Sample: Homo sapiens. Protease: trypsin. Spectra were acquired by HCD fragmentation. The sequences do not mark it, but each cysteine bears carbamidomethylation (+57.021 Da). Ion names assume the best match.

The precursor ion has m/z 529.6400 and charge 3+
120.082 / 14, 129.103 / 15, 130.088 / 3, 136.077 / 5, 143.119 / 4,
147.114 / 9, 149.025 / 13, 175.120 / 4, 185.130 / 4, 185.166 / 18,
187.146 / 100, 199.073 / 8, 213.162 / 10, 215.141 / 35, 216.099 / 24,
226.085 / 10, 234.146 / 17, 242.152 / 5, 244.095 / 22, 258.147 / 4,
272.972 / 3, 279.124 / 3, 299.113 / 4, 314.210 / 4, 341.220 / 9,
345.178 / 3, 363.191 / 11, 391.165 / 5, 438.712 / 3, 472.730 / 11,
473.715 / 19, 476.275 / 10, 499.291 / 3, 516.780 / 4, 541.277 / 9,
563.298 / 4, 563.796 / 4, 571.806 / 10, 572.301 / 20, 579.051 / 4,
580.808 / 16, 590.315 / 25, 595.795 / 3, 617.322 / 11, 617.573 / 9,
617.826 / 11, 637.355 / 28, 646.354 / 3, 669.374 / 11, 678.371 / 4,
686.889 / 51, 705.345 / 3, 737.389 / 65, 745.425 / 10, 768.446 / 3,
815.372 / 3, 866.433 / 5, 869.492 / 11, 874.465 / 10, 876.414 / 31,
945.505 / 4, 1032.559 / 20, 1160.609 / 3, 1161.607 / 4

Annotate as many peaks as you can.
129.10,y1-H2O+
130.09,y1-NH3+
136.08,immonium Y
147.11,y1+
185.17,internal LV-CO
187.15,a2+
213.16,internal LV
215.14,b2+
242.15,internal IQ
258.15,y2-NH3+
314.21,b3+
341.22,internal VIQ
516.78,y8++
541.28,y4+
571.81,y9-H2O++
572.30,y9-NH3++
580.81,y9++
637.36,y10++
669.37,y5+
678.37,y11-NH3++
686.89,y11++
768.45,y6+
869.49,y7+
1032.56,y8+
1160.61,y9+
1161.61,y9+ M+1

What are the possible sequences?
1) TLVIQYTVKHEQK (near certain)

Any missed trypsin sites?
1: after K9.

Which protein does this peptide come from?
Calreticulin-3 (CALR3, Q96L12), residues 90 to 102.

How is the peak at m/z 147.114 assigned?
m/z 147.114, ion y1+, the last residue (K), charge 1+.

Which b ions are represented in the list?
b2 and b3.